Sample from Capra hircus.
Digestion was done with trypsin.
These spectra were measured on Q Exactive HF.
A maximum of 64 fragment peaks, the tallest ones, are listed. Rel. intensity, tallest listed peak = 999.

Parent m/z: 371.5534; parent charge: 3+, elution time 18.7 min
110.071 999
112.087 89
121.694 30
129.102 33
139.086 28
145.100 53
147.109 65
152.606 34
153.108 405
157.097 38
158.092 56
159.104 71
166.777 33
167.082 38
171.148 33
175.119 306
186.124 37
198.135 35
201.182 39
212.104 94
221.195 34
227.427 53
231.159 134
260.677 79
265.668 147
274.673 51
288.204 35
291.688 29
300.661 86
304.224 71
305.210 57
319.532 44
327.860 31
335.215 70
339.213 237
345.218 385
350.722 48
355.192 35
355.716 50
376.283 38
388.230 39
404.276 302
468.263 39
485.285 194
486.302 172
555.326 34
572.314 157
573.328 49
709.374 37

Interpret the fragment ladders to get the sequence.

The neutral mass is 1111.638 Da for the 3+ precursor at m/z 371.5534.

y ladder from the C-terminus, baseline water + proton = 19.018:
y1 175.119: +156.101 = R
y3 388.230: +213.111 = a gap that could be G + R, or N + V
y4 485.285: +97.055 = P
y5 572.314: +87.029 = S
y6 709.374: +137.060 = H
Intact peptide (MH+) less the final y ion: 403.27 = V with the terminal +304.21

Result: (+304.21)-VHSP[213.111 Da]R, incomplete where a mass is shown.

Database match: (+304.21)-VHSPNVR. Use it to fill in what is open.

NV weighs 213.111, for the gap of 213.111.
The peptide's calculated mass is 1111.640 Da.

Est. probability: 95%
What each peak is: [(110.07, "immonium H"), (112.09, "immonium R-NH3"), (158.09, "y1-NH3+"), (175.12, "y1+"), (212.10, "int. PN"), (305.21, "whole tag"), (355.19, "y6++"), (376.28, "a1+"), (388.23, "y3+"), (404.28, "b1+"), (485.29, "y4+"), (572.31, "y5+"), (709.37, "y6+")]